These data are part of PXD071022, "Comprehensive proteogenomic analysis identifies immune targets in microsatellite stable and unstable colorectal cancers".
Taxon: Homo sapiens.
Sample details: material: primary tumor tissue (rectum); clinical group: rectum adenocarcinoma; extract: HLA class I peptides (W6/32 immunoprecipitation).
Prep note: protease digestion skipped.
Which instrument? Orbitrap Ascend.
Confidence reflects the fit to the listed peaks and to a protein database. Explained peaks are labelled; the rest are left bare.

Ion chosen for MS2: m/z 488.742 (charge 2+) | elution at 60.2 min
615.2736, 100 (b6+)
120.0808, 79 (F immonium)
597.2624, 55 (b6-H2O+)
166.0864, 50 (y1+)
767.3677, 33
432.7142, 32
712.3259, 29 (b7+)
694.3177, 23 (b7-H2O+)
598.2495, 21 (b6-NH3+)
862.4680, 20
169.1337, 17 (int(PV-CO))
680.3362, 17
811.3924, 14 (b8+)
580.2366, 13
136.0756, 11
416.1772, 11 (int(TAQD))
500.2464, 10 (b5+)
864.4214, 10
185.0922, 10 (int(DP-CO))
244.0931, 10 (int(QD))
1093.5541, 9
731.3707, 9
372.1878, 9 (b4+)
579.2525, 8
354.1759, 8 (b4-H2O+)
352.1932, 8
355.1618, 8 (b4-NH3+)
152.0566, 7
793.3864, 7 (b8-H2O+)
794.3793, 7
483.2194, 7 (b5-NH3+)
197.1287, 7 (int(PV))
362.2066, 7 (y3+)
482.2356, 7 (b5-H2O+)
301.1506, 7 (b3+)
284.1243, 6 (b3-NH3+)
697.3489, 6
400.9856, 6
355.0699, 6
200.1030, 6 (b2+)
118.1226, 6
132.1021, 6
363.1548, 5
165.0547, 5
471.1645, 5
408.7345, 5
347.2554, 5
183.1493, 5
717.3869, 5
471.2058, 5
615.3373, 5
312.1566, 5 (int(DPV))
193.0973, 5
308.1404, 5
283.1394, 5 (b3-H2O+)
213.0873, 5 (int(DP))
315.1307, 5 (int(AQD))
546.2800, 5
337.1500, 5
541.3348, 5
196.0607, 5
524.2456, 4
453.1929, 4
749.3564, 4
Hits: {"QATAQDPVF": "99%"}
Modifications: none
Explained intensity: 63%
Bond coverage: 7 of 8
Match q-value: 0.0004
Observed mass: 975.469 Da
Apparently also in the isolation window: LPSGVSDRF [z=2] - 524.25 [y4+] | 680.34 [y6+] | 767.37 [y7+] | 864.42 [y8+]